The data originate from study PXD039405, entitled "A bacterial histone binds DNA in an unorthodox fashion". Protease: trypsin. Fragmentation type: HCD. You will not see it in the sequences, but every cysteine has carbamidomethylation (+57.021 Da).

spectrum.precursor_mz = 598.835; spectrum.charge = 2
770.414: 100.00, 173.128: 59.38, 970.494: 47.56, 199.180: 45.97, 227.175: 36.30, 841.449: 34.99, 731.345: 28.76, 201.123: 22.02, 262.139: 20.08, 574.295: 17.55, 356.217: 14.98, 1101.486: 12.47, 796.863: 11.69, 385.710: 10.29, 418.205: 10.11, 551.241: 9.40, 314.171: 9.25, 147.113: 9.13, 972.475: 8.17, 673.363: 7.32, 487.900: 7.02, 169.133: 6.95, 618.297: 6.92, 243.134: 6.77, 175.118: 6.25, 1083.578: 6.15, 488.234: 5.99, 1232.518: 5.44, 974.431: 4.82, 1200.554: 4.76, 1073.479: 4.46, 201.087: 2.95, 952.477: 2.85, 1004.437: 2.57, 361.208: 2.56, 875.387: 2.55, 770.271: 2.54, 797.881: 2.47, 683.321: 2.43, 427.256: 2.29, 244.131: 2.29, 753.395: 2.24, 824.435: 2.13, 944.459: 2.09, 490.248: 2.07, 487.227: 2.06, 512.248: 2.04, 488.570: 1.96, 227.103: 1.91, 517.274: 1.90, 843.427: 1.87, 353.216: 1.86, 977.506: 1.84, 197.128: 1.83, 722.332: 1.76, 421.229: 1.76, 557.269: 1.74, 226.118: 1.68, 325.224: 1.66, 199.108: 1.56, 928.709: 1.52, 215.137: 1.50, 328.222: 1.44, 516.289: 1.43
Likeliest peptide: LLEAPVGVGGER
Match probability: 0.99
Alternatives: none close
Mods: none
Theoretical neutral mass: 1195.6561 Da
Backbone bonds with an ion: 9 of 11
Species: Bdellovibrio bacteriovorus
Precursor neutral mass: 1195.655 Da
Residues the ladder does not order: G9-E11
Peak assignments: 175.118 = y1 +R | 418.205 = y4 +GGE | 517.274 = y5 +V | 574.295 = y6 +G | 673.363 = y7 +V | 770.414 = y8 +P | 385.710 = y8++ | 841.449 = y9 +A | 421.229 = y9++ | 970.494 = y10 +E | 1083.578 = y11 +L | 227.175 = b2 +LL | 356.217 = b3 +E | 427.256 = b4 +A | 557.269 = y6-NH3 | 753.395 = y8-NH3 | 952.477 = y10-H2O | 199.180 = a2 | 328.222 = a3 | 169.133 = internal-PV-CO | 197.128 = internal-PV | 201.087 = internal-EA | 215.137 = internal-LE-CO | 243.134 = internal-LE | 314.171 = internal-LEA | 353.216 = internal-PVGV